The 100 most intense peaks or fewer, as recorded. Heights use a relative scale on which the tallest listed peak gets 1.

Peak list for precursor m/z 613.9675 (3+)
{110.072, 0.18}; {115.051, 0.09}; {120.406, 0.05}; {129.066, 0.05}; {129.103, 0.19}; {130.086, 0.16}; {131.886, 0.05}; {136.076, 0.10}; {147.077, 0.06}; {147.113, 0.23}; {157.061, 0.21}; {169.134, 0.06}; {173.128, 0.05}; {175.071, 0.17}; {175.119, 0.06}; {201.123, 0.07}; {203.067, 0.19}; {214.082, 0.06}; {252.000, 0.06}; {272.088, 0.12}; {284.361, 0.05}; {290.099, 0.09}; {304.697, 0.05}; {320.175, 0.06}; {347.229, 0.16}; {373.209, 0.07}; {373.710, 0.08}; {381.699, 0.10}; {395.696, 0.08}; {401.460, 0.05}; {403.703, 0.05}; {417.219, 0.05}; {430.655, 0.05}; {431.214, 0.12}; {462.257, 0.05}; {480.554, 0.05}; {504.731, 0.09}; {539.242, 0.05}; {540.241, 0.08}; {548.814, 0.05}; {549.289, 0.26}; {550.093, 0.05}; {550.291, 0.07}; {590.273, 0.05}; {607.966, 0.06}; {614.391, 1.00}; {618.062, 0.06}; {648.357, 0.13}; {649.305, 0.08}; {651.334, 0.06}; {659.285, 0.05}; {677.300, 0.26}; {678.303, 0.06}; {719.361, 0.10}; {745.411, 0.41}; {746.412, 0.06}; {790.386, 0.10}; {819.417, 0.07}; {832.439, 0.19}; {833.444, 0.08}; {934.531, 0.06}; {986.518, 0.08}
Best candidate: SDSIHHIAM[Oxidation]SPVSDSLK
Match confidence: 99%
Monoisotopic mass: 1838.8833 Da
Matched intensity: 60%
Backbone bonds with an ion: 14 of 16
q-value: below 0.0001
Interpreted peaks:
  110.072 immonium H
  129.103 y1-H2O
  130.086 y1-NH3
  147.113 y1
  173.128 internal SI-CO
  175.071 a2
  201.123 internal SI
  203.067 b2
  272.088 b3-H2O
  290.099 b3
  347.229 y3
  373.209 y7²⁺
  395.696 b7²⁺
  431.214 b8²⁺
  462.257 y4
  504.731 b9²⁺
  539.242 b10-H2O²⁺
  540.241 b5
  549.289 y5
  550.291 y5 isotope
  607.966 precursor-H2O³⁺
  648.357 y6
  649.305 a6
  659.285 b6-H2O
  677.300 b6
  678.303 b6 isotope
  719.361 y13²⁺
  745.411 y7
  746.412 y7 isotope
  790.386 b7
  819.417 y15²⁺
  832.439 y8
  833.444 y8 isotope
  986.518 y10-CH4SO

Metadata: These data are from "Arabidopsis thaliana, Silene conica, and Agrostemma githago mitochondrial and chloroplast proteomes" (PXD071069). Sample details: organism: Arabidopsis thaliana; strain: Col-0; material: purified chloroplasts from rosette leaves; time: about 9 weeks after sowing; medium: potting mix, short day (10 h light); extract: PreOmics iST lysis, S-trap tryptic digest. Proteins were proteolysed with trypsin. Fragmentation: HCD; instrument: Q Exactive HF.